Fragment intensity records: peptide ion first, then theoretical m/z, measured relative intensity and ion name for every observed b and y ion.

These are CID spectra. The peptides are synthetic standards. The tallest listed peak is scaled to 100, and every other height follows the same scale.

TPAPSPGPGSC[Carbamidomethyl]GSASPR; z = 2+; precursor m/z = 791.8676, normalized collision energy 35
270.145(3) b3
272.172(3) y2
359.204(3) y3
367.198(1) b4
430.241(1) y4
454.230(8) b5
488.219(8) y10^2
516.730(3) y11^2
517.273(1) y5
565.256(100) y12^2
574.294(4) y6
608.772(10) y13^2
657.299(74) y14^2
692.817(53) y15^2
734.325(5) y7
741.344(9) y16^2
821.357(3) y8
878.378(2) y9
975.431(13) y10
1032.453(7) y11
1129.505(46) y12
1216.537(9) y13
1224.531(2) b14
1311.563(2) b15
1313.590(19) y14
1384.627(8) y15

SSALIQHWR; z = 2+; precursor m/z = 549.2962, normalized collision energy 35
175.119(5) y1
246.108(16) b3
313.662(1) y4^2
359.193(34) b4
361.198(46) y2
369.201(3) b7^2
370.204(7) y5^2
426.746(25) y6^2
462.240(34) b8^2
472.277(13) b5
498.257(49) y3
505.780(12) y8^2
600.335(4) b6
626.316(100) y4
737.394(30) b7
739.400(68) y5
852.484(18) y6
923.473(17) b8

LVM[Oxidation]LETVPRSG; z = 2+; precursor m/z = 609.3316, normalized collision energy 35
213.160(2) b2
319.172(2) y3
360.195(10) b3
373.196(5) y7^2
416.225(100) y4
473.279(7) b4
503.255(36) y9^2
515.294(19) y5
528.299(5) b9^2
552.790(3) y10^2
571.816(10) b10^2
616.341(29) y6
703.370(14) b6
745.384(17) y7
802.438(28) b7
858.468(16) y8
1005.503(10) y9

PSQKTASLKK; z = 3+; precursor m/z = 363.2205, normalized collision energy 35
147.113(33) y1
185.092(17) b2
271.650(17) b5^2
307.169(17) b6^2
313.151(17) b3
324.208(25) y6^2
388.292(17) y3
441.246(50) b4
452.285(17) y8^2
471.274(92) b9^2
475.324(25) y4
495.801(100) y9^2
546.361(25) y5
813.446(17) b8

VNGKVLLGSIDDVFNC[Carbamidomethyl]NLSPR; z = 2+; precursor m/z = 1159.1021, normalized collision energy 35
359.204(5) y3
399.235(2) b4
472.288(2) y4
498.303(11) b5
586.331(5) y5
611.388(10) b6
724.472(26) b7
725.343(7) y12^2
729.404(1) b14^2
746.361(10) y6
768.859(1) y13^2
781.493(7) b8
860.404(20) y7
868.525(5) b9
981.609(10) b10
1007.473(33) y8
1024.036(7) y18^2
1052.546(15) y19^2
1072.046(1) b20^2
1096.636(23) b11
1106.541(36) y9
1109.568(5) y20^2
1211.663(18) b12
1221.568(41) y10
1310.731(11) b13
1336.595(40) y11
1449.679(16) y12
1457.800(8) b14
1536.711(26) y13
1571.843(5) b15
1593.733(100) y14
1706.817(30) y15
1731.873(2) b16
1819.901(33) y16
1845.916(2) b17
1918.969(11) y17
1959.000(7) b18

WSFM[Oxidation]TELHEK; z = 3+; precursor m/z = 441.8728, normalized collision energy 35
263.653(9) y4^2
274.119(7) b2
276.155(6) y2
328.174(6) y5^2
378.698(7) y6^2
413.214(9) y3
452.216(13) y7^2
524.732(2) b8^2
526.298(96) y4
569.266(100) y9^2
589.253(24) b9^2
655.341(4) y5
756.389(6) y6

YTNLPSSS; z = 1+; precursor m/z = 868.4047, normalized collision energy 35
377.167(100) y4
379.161(17) b3
490.251(11) y5
492.245(44) b4
589.298(5) b5
604.294(7) y6
676.330(6) b6
705.341(2) y7
763.362(27) b7

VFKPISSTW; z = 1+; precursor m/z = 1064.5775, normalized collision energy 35
375.239(1) b3
472.292(2) b4
480.209(3) y4
585.376(17) b5
672.408(18) b6
690.346(100) y6
759.440(17) b7
818.441(37) y7
860.488(34) b8
965.509(3) y8

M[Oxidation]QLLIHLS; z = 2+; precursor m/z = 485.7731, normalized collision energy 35
219.134(12) y2
276.101(2) b2
356.193(30) y3
376.710(54) b6^2
389.185(15) b3
412.255(3) y7^2
433.252(100) b7^2
469.277(27) y4
502.269(11) b4
582.361(16) y5
615.353(15) b5
752.412(28) b6
865.496(4) b7